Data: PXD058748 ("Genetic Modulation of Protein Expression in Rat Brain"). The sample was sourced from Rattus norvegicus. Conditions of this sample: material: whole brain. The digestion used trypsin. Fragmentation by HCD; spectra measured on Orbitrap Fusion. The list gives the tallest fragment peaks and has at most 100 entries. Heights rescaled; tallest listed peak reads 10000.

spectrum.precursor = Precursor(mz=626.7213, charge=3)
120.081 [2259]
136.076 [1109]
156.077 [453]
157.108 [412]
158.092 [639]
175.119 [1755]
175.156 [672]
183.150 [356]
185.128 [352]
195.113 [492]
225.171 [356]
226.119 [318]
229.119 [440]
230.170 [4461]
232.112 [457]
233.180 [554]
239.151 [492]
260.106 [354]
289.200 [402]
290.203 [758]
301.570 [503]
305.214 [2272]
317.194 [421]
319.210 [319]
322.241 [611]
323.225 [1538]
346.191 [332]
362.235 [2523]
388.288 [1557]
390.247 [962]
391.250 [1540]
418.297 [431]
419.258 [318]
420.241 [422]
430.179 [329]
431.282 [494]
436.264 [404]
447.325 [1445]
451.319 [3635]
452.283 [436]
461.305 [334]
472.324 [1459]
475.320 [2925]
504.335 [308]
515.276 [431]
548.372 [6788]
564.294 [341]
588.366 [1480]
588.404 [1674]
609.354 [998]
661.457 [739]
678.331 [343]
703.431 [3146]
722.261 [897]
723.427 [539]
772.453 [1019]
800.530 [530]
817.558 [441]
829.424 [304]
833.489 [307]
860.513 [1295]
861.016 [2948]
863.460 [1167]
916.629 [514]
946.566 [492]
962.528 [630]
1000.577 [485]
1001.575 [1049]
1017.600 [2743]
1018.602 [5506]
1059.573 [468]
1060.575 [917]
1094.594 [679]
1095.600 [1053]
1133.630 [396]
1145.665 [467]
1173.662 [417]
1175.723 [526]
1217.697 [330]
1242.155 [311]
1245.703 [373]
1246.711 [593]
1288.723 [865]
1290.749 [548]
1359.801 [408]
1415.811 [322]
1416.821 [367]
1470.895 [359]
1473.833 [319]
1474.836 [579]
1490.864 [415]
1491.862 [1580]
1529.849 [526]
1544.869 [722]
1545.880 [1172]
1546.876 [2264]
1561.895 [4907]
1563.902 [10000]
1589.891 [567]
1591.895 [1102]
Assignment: [+304.2071]-GIIDC[+57.0215]VVRIPK[+304.2071]
Reliability: confident, 99%
PTMs: a TMTpro tag on the N-terminus, carbamidomethylation on C5 and a TMTpro tag on K11 | Share of listed intensity explained: 29% | Backbone bonds with an ion: 10 of 10 | Residues whose order the peaks leave open: none
Annotation:
- cleaved tag, 305.214
- b1, 362.235
- a2, 447.325
- y1, 451.319
- b2, 475.320
- int(C[+57.0215]VVR), 515.276
- y2, 548.372
- y7²⁺, 588.366
- b3, 588.404
- b8²⁺, 609.354
- y3, 661.457
- b4, 703.431
- y4-NH3, 800.530
- y4, 817.558
- b5, 863.460
- y5, 916.629
- b6, 962.528
- y7, 1175.723
- b8, 1217.697
- y8, 1290.749